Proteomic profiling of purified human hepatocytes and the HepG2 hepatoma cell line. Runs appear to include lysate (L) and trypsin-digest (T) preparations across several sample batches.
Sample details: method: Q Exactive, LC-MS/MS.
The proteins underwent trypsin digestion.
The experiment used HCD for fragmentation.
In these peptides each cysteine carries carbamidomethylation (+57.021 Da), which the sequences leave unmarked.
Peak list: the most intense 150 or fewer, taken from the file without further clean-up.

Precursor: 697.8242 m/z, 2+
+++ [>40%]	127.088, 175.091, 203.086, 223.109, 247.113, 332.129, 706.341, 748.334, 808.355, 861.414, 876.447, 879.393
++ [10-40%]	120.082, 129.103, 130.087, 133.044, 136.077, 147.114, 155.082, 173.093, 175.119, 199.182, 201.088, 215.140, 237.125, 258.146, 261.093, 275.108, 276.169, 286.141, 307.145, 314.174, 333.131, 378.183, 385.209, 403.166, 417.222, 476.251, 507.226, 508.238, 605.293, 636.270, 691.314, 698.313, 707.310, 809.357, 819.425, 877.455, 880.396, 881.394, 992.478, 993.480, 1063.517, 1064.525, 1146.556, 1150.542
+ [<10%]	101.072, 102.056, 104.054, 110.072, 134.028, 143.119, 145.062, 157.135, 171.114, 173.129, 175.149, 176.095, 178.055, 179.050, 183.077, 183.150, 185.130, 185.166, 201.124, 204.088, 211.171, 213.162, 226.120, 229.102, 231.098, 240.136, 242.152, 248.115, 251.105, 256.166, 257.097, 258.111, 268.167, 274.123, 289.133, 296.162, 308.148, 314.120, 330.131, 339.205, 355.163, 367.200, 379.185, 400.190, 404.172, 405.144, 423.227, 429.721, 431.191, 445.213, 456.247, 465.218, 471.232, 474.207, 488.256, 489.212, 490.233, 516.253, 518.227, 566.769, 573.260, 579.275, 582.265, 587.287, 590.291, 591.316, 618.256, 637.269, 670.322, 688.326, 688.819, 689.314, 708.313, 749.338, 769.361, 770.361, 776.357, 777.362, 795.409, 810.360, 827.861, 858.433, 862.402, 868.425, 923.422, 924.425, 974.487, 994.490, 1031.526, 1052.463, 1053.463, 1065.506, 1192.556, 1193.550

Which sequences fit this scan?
{"AMEALATAEQ(+0.98)ACK": "99%"}

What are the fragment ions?
102.056: imm E
104.054: imm M
129.103: y1-H2O
130.087: y1-NH3
133.044: imm C(cam)
147.114: y1
175.091: a2
176.095: a2 iso1
203.086: b2
204.088: b2 iso1
256.166: internal ALA
289.133: y2-H2O
296.162: internal EAL-H2O
307.145: y2
308.148: y2 iso1
314.120: b3-H2O
314.174: internal EAL
330.131: internal AEQ(+0.98)
332.129: b3
333.131: b3 iso1
378.183: y3
379.185: y3 iso1
385.209: internal EALA
403.166: b4
404.172: b4 iso1
431.191: y8-H2O²⁺
445.213: internal MEAL
488.256: a5
489.212: y4-H2O
507.226: y4
516.253: b5
587.287: b6
618.256: y5-H2O
636.270: y5
637.269: y5 iso1
670.322: b7-H2O
688.819: p-H2O²⁺
689.314: p-NH3²⁺
707.310: y6
708.313: y6 iso1
808.355: y7
809.357: y7 iso1
810.360: y7 iso2
879.393: y8
880.396: y8 iso1
881.394: y8 iso2
992.478: y9
993.480: y9 iso1
994.490: y9 iso2
1063.517: y10
1064.525: y10 iso1
1192.556: y11
1193.550: y11 iso1

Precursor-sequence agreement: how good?
Theory gives m/z 697.8182; the error is then +8.7 ppm.